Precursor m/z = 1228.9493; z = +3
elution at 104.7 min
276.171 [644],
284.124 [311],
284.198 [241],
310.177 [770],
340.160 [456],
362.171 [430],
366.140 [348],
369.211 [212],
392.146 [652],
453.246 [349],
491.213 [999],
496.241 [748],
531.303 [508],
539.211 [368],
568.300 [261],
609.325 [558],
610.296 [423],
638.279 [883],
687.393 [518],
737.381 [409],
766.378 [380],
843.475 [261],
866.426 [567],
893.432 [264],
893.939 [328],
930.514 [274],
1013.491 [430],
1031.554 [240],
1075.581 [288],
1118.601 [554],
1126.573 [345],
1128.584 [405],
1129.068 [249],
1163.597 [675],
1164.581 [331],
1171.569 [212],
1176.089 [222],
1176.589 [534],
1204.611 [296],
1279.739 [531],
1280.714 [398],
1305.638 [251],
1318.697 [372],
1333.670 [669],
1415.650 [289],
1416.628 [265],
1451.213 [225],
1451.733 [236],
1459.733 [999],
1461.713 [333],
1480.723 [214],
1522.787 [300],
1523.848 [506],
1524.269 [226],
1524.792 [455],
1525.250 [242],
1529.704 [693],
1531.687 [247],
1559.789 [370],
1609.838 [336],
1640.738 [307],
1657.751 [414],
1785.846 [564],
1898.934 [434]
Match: VFDEFKPLVEEPQNLIKQNC[Carbamidomethyl]ELFEQLGEYK isolated at M+1, probability 0.85
Formula: C168H255N39O52S; Monoisotopic mass: 3682.8229 Da; Cleavages seen: 19 of 29
Fragment assignments: 310.18 -> y_2, 496.24 -> y_4, 609.33 -> y_5, 737.38 -> y_6, 866.43 -> y_7, 1013.49 -> y_8, 1126.57 -> y_9, 1415.65 -> y_11, 1529.70 -> y_12, 1657.75 -> y_13, 1785.85 -> y_14, 893.43 -> y_14++, 1898.93 -> y_15, 1176.09 -> y_19++, 1459.73 -> y_24++, 362.17 -> b_3, 491.21 -> b_4, 638.28 -> b_5, 766.38 -> b_6, 1075.58 -> b_9, 1204.61 -> b_10, 1333.67 -> b_11, 1640.74 -> y_13-NH3, 1451.21 -> y_24-NH3++, 276.17 -> internal-FK, 340.16 -> internal-PQN, 392.15 -> internal-FDE, 453.25 -> internal-PQNL, 539.21 -> internal-FDEF, 568.30 -> internal-PLVEE, 893.94 -> y_14++ isotope, 1176.59 -> y_19++ isotope

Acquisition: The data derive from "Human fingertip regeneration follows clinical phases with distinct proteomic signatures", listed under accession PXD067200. Sampled organism(s): Homo sapiens. Sample conditions: material: wound fluid; clinical group: fingertip amputation wound; treatment: silicone finger cap. The proteins were cleaved with trypsin. Data were collected on Q Exactive HF.